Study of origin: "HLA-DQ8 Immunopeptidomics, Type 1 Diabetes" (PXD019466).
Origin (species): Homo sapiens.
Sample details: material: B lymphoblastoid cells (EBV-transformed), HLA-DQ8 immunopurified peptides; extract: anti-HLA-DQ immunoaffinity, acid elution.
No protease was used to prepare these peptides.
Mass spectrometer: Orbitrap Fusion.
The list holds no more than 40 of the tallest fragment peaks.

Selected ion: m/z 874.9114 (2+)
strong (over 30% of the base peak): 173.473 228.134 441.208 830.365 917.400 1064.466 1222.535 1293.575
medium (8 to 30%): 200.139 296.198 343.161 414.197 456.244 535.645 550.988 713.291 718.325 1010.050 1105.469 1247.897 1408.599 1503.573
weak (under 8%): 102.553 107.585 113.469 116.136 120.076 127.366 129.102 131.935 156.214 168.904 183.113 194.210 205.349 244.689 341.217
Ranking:
1. INIDAGTFSPYEHGEV (secure, 99%)
PTMs: none | Formula: C78H113N19O27 | Precursor mass error: +1.7 ppm | Share of listed intensity explained: 69% | Bonds covered: 8 of 15 | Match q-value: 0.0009 | Precursor neutral mass: 1747.808 Da | Residues whose order the peaks leave open: I1-N2, G6-T7, P10-E12, H13-V16
Interpreted peaks: 200.14 (a2), 228.13 (b2), 341.22 (b3), 343.16 (NID internal), 414.20 (NIDA internal), 441.21 (y4), 456.24 (b4), 713.29 (PYEHGE internal), 830.37 (y7), 917.40 (y8), 1064.47 (y9), 1222.54 (y11), 1293.58 (y12), 1408.60 (y13)